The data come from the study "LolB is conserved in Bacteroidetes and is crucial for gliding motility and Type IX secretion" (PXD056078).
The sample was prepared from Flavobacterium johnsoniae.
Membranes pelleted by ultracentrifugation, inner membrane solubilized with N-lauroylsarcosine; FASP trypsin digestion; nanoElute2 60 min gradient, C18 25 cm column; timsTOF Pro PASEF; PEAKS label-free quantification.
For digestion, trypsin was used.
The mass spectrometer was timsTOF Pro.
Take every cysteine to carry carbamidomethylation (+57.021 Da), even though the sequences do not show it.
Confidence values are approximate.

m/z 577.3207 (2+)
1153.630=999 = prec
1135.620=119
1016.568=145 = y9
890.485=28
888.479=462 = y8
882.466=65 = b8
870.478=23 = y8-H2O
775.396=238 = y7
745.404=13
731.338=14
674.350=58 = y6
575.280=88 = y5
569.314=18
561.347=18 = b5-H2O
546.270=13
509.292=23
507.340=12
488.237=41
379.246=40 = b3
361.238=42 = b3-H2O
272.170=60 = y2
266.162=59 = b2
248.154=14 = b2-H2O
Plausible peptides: {"HKLTVSSEPR": 0.99}
Calculated mass: 1152.6251 Da
Matched intensity: 89%
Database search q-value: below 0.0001
Protein match: Large ribosomal subunit protein bL34 (rpmH, A0A1B2U1E7)
Location: 41-50
Protein's organism: Flavobacterium johnsoniae
Neutral mass: 1152.627 Da